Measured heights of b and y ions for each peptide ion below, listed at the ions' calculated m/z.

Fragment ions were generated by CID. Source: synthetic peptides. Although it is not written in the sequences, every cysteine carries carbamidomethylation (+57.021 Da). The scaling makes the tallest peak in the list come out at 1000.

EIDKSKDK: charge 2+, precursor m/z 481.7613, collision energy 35
m=390.235 i=1000 = y3
m=360.698 i=300 = y6++
m=573.288 i=280 = b5
m=243.134 i=250 = b2
m=720.389 i=240 = y6
m=147.113 i=190 = y1
m=816.410 i=170 = b7
m=351.195 i=110 = b6++
m=243.632 i=100 = b4++
m=239.137 i=90 = y4++
m=408.709 i=80 = b7++
m=417.240 i=60 = y7++
m=303.184 i=50 = y5++
m=486.256 i=50 = b4
m=262.140 i=40 = y2
m=358.161 i=40 = b3
m=701.383 i=40 = b6
m=833.473 i=40 = y7
m=605.362 i=30 = y5
m=287.148 i=20 = b5++

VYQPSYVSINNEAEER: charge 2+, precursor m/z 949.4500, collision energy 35
m=754.355 i=1000 = y13++
m=1507.702 i=510 = y13
m=818.384 i=310 = y14++
m=1061.486 i=290 = y9
m=1160.554 i=220 = y10
m=861.370 i=170 = y7
m=837.414 i=130 = b7
m=738.346 i=90 = b6
m=974.454 i=80 = y8
m=391.198 i=70 = b3
m=1037.530 i=60 = b9
m=1323.618 i=60 = y11
m=747.327 i=40 = y6
m=924.446 i=40 = b8
m=899.916 i=30 = y15++
m=504.241 i=20 = y4
m=1151.573 i=20 = b10
m=433.204 i=10 = y3
m=575.282 i=10 = b5
m=633.284 i=10 = y5
m=1394.659 i=10 = b12
m=1410.650 i=10 = y12

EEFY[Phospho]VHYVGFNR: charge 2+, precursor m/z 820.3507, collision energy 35
m=493.252 i=1000 = y4
m=755.383 i=930 = y6
m=892.442 i=870 = y7
m=592.320 i=710 = y5
m=691.308 i=680 = y10++
m=991.511 i=370 = y8
m=1147.450 i=330 = b8
m=617.774 i=270 = y9++
m=1048.381 i=240 = b7
m=885.318 i=210 = b6
m=748.259 i=180 = b5
m=436.230 i=120 = y3
m=1234.541 i=90 = y9
m=649.191 i=80 = b4
m=1204.471 i=70 = b9
m=289.162 i=50 = y2
m=446.725 i=50 = y7++
m=496.259 i=50 = y8++
m=733.295 i=50 = b11++
m=1351.539 i=50 = b10
m=676.273 i=40 = b10++
m=1465.582 i=40 = b11
m=602.739 i=30 = b9++
m=1381.609 i=30 = y10
m=524.694 i=20 = b7++
m=574.228 i=20 = b8++
m=1510.651 i=20 = y11
m=259.092 i=10 = b2
m=406.161 i=10 = b3
m=443.163 i=10 = b6++

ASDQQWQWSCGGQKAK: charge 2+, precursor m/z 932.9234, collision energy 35
m=1021.488 i=1000 = y9
m=835.409 i=923 = y8
m=796.375 i=667 = y13++
m=1335.626 i=641 = y11
m=859.871 i=615 = b15++
m=1149.547 i=615 = y10
m=748.377 i=436 = y7
m=853.889 i=410 = y14++
m=588.346 i=282 = y6
m=716.300 i=282 = b6
m=844.358 i=282 = b7
m=897.405 i=282 = y15++
m=1030.438 i=256 = b8
m=530.221 i=128 = b5
m=402.162 i=103 = b4
m=732.346 i=103 = y12++
m=346.245 i=77 = y3
m=531.325 i=77 = y5
m=668.317 i=77 = y11++
m=1463.685 i=77 = y12
m=1519.602 i=77 = b13
m=575.277 i=51 = y10++
m=1117.470 i=51 = b9
m=1277.500 i=51 = b10
m=1334.522 i=51 = b11
m=1647.697 i=51 = b14
m=1718.734 i=51 = b15
m=474.303 i=26 = y4
m=511.248 i=26 = y9++
m=824.352 i=26 = b14++

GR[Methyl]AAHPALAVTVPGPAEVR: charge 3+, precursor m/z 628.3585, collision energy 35
m=571.320 i=1000 = y5
m=725.394 i=570 = y7
m=479.783 i=190 = b10++
m=579.841 i=160 = b12++
m=430.248 i=110 = b9++
m=530.307 i=80 = b11++
m=925.510 i=70 = y9
m=363.201 i=50 = y7++
m=824.462 i=50 = y8
m=394.730 i=30 = b8++
m=274.187 i=20 = y2
m=338.188 i=20 = b7++
m=507.279 i=20 = b5
m=604.331 i=20 = b6
m=656.878 i=20 = b14++
m=1024.579 i=20 = y10
m=474.267 i=10 = y4
m=688.898 i=10 = y14++
m=805.444 i=10 = b17++
m=1158.674 i=10 = b12

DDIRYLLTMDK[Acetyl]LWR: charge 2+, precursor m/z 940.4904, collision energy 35
m=825.463 i=1000 = y12++
m=644.388 i=120 = y4
m=882.977 i=100 = y13++
m=1236.593 i=80 = b10
m=1380.734 i=30 = y10
m=759.415 i=20 = y5
m=991.503 i=20 = y7
m=1104.587 i=20 = y8
m=500.246 i=10 = b4
m=768.921 i=10 = y11++
m=890.455 i=10 = y6
m=1217.671 i=10 = y9

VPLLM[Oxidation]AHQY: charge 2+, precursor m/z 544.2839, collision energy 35
m=494.750 i=1000 = y8++
m=453.747 i=280 = b8++
m=778.355 i=240 = y6
m=891.439 i=130 = y7
m=665.271 i=110 = y5
m=310.213 i=60 = b3
m=447.199 i=40 = y3
m=518.236 i=40 = y4
m=988.492 i=40 = y8
m=197.128 i=30 = b2
m=423.297 i=30 = b4
m=446.223 i=30 = y7++
m=389.681 i=20 = y6++
m=570.332 i=20 = b5
m=641.369 i=20 = b6

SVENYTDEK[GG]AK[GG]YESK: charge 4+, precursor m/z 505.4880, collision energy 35
m=605.807 i=1000 = y8++
m=611.615 i=470 = y13+++
m=663.320 i=200 = y9++
m=713.844 i=120 = y10++
m=593.257 i=80 = b5
m=187.108 i=70 = b2
m=644.638 i=60 = y14+++
m=476.232 i=50 = y10+++
m=526.251 i=50 = y4
m=420.217 i=40 = y6++
m=430.193 i=40 = b4
m=234.145 i=30 = y2
m=541.285 i=30 = y7++
m=590.759 i=30 = b9++
m=795.376 i=30 = y11++
m=316.150 i=20 = b3
m=363.187 i=20 = y3
m=384.698 i=20 = y5++
m=442.549 i=20 = y9+++
m=530.586 i=20 = y11+++
m=568.601 i=20 = y12+++
m=595.936 i=20 = b13+++
m=624.946 i=20 = b14+++
m=768.389 i=20 = y5
m=361.193 i=10 = y7+++
m=498.567 i=10 = b11+++
m=626.278 i=10 = b10++
m=694.304 i=10 = b6